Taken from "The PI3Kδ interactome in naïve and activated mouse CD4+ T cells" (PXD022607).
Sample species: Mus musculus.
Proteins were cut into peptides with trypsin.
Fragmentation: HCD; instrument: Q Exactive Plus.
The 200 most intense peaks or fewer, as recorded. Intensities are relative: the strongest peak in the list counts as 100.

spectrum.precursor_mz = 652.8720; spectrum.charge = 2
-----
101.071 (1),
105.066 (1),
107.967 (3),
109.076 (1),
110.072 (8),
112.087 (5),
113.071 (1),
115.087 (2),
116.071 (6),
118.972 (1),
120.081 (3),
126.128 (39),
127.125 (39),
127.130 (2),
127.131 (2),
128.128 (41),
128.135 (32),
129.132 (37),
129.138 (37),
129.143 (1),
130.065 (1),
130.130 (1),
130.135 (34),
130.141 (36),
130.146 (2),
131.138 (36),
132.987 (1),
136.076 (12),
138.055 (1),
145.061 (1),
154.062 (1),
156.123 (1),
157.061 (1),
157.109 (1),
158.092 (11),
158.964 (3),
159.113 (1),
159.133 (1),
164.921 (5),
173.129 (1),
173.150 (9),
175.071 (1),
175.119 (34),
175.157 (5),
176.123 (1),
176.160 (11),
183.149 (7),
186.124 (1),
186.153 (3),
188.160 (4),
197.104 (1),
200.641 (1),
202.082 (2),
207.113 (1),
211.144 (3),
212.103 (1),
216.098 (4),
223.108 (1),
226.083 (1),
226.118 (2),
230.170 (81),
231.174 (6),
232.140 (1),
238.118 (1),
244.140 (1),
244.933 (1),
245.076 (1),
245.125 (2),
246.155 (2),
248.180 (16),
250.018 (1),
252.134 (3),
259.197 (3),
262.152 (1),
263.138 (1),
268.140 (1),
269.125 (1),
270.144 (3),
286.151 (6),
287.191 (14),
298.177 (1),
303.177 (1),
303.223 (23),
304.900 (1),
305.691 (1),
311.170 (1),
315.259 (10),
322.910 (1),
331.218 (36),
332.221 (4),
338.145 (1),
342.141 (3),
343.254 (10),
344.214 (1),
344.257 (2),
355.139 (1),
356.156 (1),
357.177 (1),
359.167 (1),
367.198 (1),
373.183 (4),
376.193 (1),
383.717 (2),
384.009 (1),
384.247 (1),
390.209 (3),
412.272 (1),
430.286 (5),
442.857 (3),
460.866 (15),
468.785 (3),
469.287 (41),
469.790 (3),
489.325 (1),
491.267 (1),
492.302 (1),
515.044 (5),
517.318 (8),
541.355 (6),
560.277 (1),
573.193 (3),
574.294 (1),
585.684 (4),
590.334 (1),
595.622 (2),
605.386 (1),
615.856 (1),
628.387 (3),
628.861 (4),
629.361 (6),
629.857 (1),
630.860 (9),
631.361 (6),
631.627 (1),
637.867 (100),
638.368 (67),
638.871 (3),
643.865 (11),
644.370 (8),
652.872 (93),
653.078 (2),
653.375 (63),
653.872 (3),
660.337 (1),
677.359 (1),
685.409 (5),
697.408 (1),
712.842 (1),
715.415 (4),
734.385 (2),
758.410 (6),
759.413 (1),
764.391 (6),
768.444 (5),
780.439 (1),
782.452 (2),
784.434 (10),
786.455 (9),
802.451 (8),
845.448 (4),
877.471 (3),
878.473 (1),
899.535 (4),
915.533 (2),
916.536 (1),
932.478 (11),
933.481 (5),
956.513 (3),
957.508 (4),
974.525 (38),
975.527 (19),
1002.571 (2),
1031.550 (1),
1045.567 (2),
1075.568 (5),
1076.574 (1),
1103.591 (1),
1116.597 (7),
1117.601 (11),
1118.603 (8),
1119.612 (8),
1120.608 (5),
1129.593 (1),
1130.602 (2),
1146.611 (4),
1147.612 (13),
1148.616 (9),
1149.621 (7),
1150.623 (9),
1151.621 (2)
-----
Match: [+229.1629]-TPLSSSLSQR, probability 99%
Theoretical neutral mass: 1303.7299 Da
Mass error: -0.3 ppm
Explained intensity: 56%
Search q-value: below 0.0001
Protein match: Rac GTPase-activating protein 1 (Racgap1, Q9WVM1)
Position in protein: 585-594
Protein's organism: Mus musculus
Precursor neutral mass: 1303.729 Da
Order taken from the database: none
Peak identities:
101.07 imm(Q)
112.09 imm(R-NH3)
126.13 tag reporter
127.13 tag reporter
127.13 tag reporter
127.13 tag reporter
128.13 tag reporter
128.14 tag reporter
129.13 tag reporter
129.14 tag reporter
129.14 tag reporter
130.13 tag reporter
130.14 tag reporter
130.14 tag reporter
130.15 tag reporter
131.14 tag reporter
157.11 y1-H2O
158.09 y1-NH3
175.12 y1
176.12 y1 iso1
230.17 cleaved tag
231.17 cleaved tag iso1
286.15 y2-NH3
298.18 int. PLS
303.18 y2
303.22 a1
331.22 b1
332.22 b1 iso1
373.18 y3-NH3
390.21 y3
541.36 b3
590.33 y5
628.39 b4
643.87 prec-H2O 2+
644.37 prec-H2O 2+ iso1
652.87 prec 2+
653.38 prec 2+ iso1
653.87 prec 2+ iso2
660.34 y6-NH3
677.36 y6
697.41 b5-H2O
715.42 b5
764.39 y7
784.43 b6-H2O
802.45 b6
877.47 y8
878.47 y8 iso1
915.53 b7
916.54 b7 iso1
956.51 y9-H2O
957.51 y9-NH3
974.53 y9
975.53 y9 iso1
1002.57 b8